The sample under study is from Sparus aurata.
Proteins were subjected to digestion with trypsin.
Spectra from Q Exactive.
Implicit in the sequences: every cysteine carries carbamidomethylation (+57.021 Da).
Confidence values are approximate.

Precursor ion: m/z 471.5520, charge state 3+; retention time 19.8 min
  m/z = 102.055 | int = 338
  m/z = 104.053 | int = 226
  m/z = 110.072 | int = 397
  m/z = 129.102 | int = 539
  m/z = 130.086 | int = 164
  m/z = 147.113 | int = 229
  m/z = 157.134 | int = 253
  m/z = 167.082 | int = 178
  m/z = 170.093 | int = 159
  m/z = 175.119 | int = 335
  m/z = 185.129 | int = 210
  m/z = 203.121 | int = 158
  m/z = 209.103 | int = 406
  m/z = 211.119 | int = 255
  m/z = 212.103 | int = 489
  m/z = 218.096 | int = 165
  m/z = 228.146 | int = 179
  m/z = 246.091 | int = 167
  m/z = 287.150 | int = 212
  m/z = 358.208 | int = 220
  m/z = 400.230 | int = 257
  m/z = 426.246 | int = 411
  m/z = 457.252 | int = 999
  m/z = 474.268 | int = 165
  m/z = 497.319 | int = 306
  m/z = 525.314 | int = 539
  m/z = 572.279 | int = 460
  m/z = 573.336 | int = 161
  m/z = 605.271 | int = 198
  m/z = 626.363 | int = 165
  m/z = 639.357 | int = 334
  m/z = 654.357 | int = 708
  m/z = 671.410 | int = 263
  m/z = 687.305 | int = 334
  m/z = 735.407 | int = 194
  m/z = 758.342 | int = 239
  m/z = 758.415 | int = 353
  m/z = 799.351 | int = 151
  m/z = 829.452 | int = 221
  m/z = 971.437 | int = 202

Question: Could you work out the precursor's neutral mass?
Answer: 1411.634 Da, calculated as (m/z − 1.00728) × 3.

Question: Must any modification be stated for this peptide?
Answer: Modifications to report: none.

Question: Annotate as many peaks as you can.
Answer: 147.113 is y1+; 358.208 is y3+; 605.271 is y5+; 799.351 is y7+; 971.437 is y9+; 212.103 is b2+; 129.102 is y1-H2O+; 130.086 is y1-NH3+; 104.053 is Imm-M; 110.072 is Imm-H

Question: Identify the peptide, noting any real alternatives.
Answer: PNMVTAGHSCPNK [high, 99%]

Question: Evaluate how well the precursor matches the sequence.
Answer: Theoretical m/z = 471.5518, thus error = +0.4 ppm.

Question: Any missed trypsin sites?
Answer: Missed cleavages: none.

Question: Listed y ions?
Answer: y1, y3, y5, y7 and y9.